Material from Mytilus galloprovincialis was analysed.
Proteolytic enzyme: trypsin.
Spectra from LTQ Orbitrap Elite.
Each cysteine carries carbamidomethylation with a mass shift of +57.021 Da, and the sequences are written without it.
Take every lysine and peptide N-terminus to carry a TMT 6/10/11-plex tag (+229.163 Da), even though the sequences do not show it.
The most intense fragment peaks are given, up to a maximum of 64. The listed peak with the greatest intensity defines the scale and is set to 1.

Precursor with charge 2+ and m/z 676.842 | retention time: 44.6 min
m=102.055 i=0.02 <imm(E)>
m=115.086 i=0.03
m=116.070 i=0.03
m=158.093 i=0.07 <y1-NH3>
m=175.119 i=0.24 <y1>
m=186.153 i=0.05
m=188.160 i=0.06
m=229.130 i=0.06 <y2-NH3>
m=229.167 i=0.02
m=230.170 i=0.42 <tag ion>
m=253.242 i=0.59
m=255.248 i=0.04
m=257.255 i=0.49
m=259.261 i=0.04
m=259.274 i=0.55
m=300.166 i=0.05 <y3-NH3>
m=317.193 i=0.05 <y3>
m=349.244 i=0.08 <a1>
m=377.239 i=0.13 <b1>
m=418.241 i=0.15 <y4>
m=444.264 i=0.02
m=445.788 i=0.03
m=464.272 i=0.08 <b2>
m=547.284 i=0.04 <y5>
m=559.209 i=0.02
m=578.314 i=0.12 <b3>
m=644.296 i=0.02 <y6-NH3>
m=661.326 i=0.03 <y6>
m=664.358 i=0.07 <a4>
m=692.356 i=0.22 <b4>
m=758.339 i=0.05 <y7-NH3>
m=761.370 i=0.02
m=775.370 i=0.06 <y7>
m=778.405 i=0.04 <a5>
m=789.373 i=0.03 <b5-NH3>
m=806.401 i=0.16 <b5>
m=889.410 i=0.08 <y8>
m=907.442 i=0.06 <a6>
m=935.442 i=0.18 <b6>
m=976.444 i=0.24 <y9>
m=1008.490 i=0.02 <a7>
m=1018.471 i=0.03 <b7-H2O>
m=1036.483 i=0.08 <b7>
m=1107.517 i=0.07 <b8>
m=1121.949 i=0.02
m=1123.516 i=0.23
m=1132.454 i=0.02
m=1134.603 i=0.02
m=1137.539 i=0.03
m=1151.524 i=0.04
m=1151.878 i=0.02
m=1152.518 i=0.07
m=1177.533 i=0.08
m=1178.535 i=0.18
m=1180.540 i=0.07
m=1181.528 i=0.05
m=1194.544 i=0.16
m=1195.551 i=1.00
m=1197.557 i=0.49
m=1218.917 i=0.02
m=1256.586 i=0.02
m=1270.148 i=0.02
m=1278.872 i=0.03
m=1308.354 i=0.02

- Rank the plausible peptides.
  FSNNNETAAR 99%